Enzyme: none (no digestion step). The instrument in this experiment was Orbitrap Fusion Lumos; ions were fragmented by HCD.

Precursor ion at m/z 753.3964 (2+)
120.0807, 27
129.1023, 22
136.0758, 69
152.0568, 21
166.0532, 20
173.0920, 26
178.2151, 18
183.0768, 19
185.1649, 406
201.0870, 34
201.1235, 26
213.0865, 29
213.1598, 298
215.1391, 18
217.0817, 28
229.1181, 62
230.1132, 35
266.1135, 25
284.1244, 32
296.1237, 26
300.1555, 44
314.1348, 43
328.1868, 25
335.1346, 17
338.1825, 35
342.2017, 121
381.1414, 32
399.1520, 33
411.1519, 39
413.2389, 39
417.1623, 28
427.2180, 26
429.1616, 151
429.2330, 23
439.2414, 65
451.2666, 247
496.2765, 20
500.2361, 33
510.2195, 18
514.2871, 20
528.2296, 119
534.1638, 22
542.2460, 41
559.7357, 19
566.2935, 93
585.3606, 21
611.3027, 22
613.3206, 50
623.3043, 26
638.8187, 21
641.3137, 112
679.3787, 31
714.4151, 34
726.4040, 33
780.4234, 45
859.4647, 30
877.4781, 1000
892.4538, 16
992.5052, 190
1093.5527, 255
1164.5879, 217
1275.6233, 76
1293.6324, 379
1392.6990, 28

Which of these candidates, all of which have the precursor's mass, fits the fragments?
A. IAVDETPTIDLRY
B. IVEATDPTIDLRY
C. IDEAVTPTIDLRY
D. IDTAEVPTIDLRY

B = IVEATDPTIDLRY.

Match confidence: 99%
Assignments: 136.0758 = imm. Y | 173.0920 = int. AT | 183.0768 = int. EA-H2O | 185.1649 = a2 | 201.0870 = int. EA | 201.1235 = int. VE-CO | 213.0865 = int. DP | 213.1598 = b2 | 215.1391 = int. TI | 217.0817 = int. TD | 229.1181 = int. VE | 296.1237 = int. TDP-H2O | 300.1555 = int. VEA | 314.1348 = int. TDP | 338.1825 = y2 | 342.2017 = b3 | 413.2389 = b4 | 417.1623 = int. EATD | 427.2180 = int. DPTI | 439.2414 = y7++ | 451.2666 = y3 | 496.2765 = b5-H2O | 514.2871 = b5 | 566.2935 = y4 | 611.3027 = b6-H2O | 679.3787 = y5 | 780.4234 = y6 | 859.4647 = y7-H2O | 877.4781 = y7 | 992.5052 = y8 | 1093.5527 = y9 | 1164.5879 = y10 | 1275.6233 = y11-H2O | 1293.6324 = y11 | 1392.6990 = y12